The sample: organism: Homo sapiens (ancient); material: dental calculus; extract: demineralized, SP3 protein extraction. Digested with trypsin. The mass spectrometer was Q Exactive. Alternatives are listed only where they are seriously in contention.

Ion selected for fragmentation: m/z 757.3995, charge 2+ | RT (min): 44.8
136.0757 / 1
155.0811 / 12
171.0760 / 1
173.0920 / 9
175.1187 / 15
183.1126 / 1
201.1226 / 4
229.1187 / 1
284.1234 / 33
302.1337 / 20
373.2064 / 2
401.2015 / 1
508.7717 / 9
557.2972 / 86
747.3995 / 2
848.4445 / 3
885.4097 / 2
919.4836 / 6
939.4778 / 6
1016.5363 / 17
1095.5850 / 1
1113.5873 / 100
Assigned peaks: 155.0811 -> b2-H2O | 173.0920 -> b2 | 175.1187 -> y1 | 183.1126 -> int(VT-H2O) | 201.1226 -> int(VT) | 229.1187 -> int(EV) | 284.1234 -> b3-H2O | 302.1337 -> b3 | 373.2064 -> a4 | 401.2015 -> b4 | 508.7717 -> y10²⁺ | 557.2972 -> y11²⁺ | 747.3995 -> y7 | 848.4445 -> y8 | 919.4836 -> y9 | 1016.5363 -> y10 | 1095.5850 -> y11-H2O | 1113.5873 -> y11
Ranking:
1) ATEVPPATASVVTDR 0.99
Modified residues: none; Elemental formula: C64H108N18O24; Calculated monoisotopic mass: 1512.7784 Da; Precursor error: +4.0 ppm; Backbone bonds with an ion: 8 of 14; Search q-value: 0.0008; Observed mass: 1512.784 Da; Order taken from the database: A1-T2, A9-D14